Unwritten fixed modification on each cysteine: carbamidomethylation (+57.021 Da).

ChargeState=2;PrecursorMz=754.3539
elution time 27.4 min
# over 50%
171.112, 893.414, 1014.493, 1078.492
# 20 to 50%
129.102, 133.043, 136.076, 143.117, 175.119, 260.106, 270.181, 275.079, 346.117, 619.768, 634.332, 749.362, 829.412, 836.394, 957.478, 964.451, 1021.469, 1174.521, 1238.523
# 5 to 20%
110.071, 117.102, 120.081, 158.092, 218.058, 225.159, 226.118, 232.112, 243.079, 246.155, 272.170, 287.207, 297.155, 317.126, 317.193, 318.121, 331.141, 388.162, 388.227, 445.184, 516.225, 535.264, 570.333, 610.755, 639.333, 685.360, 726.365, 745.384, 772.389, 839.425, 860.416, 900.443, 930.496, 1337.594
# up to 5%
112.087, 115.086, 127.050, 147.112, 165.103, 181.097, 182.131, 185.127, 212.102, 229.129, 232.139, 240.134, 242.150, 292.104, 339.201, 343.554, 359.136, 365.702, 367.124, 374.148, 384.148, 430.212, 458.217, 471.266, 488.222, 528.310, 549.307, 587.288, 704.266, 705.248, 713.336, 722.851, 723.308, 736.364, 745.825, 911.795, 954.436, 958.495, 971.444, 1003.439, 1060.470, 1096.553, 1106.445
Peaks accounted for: 175.119 [y1]; 246.155 [y2]; 317.193 [y3]; 388.227 [y4]; 535.264 [y5]; 634.332 [y6]; 749.362 [y7]; 836.394 [y8]; 893.414 [y9]; 964.451 [y10]; 1021.469 [y11]; 1078.492 [y12]; 1238.523 [y13]; 619.768 [y13^2+]; 1337.594 [y14]; 171.112 [b2]; 270.181 [b3]; 430.212 [b4]; 158.092 [y1-NH3]; 229.129 [y2-NH3]; 471.266 [y5-CH4SO]; 570.333 [y6-CH4SO]; 685.360 [y7-CH4SO]; 772.389 [y8-CH4SO]; 829.412 [y9-CH4SO]; 957.478 [y11-CH4SO]; 1014.493 [y12-CH4SO]; 1174.521 [y13-CH4SO]; 610.755 [y13-H2O^2+]; 143.117 [a2]; 218.058 [internal CG]; 232.112 [internal VC-CO]; 260.106 [internal VC]; 275.079 [internal CGG]; 317.126 [internal VCG]; 331.141 [internal AVC]; 346.117 [internal CGGA]; 374.148 [internal VCGG]; 388.162 [internal AVCG]; 112.087 [R-NH3 immonium]; 133.043 [C(cam) immonium]
Proposed peptides:
1) VAVCGGAGSDVM(ox)AAAR (confidence 0.99)
Modified residues: oxidation on M12 | Elemental formula: C59H102N20O22S2 | Monoisotopic mass: 1506.6919 Da | Matched intensity: 73% | Cleavages seen: 14 of 15 | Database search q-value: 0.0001

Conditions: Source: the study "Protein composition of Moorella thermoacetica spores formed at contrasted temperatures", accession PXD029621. Derived from Moorella thermoacetica ATCC 39073. Digestion: trypsin. Fragmentation by HCD; spectra measured on Exactive Plus.